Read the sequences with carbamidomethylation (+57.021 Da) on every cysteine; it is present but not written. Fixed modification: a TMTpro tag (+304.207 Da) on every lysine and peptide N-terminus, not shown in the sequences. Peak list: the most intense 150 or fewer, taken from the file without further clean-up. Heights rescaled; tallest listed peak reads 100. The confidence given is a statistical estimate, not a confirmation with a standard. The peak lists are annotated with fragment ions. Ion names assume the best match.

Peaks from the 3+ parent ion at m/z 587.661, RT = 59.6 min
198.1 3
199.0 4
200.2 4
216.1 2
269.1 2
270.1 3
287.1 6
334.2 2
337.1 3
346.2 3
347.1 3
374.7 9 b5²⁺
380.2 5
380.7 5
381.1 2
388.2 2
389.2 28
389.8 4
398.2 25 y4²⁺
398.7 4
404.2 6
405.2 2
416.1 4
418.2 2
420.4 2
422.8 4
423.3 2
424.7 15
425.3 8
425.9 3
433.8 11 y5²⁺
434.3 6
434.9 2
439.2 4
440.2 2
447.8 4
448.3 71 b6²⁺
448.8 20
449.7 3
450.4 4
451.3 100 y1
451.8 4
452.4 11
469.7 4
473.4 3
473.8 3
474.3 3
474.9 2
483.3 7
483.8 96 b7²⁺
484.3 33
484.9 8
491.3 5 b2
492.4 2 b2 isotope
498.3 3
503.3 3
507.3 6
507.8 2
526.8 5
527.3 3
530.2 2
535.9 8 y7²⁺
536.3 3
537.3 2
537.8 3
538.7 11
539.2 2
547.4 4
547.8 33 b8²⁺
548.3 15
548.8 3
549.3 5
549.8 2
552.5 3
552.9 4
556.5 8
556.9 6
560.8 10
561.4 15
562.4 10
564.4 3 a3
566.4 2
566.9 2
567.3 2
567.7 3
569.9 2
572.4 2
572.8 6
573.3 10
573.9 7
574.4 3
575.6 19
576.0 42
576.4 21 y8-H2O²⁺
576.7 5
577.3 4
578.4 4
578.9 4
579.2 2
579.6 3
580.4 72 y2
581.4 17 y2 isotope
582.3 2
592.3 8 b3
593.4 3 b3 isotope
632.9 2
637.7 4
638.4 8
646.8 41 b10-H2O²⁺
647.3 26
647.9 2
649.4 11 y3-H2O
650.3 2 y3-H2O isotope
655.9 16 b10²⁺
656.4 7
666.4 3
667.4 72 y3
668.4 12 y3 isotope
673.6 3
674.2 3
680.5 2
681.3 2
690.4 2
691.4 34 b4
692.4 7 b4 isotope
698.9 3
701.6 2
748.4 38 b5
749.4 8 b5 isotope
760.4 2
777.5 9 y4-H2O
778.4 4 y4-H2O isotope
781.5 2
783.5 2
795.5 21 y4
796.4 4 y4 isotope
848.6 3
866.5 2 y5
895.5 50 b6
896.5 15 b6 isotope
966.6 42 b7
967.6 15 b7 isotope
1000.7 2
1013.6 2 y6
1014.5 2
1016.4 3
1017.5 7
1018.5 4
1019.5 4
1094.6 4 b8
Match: DATVGFAQSEK
ID confidence: 99%
Next best: none found
Calculated mass: 1759.9602 Da
Intensity explained: 60%
Bonds covered: 9 of 10
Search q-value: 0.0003
Protein: Ribose ABC transport system, periplasmic ribose-binding protein RbsB (KY5_7372c, A0A291QKP0)
Position in protein: 72-82
Organism: Streptomyces formicae
Observed mass: 1759.961 Da
Residues the ladder does not order: D1-A2

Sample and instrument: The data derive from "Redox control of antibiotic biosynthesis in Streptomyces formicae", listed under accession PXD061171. Sample origin: Streptomyces formicae. Sample conditions: material: whole-cell biomass; medium: SFM agar; time: 5 days growth. Proteins were proteolysed with trypsin. Mass spectrometer Orbitrap Eclipse, fragmentation CID. Fragment masses are of low resolution, good to about 0.5 m/z.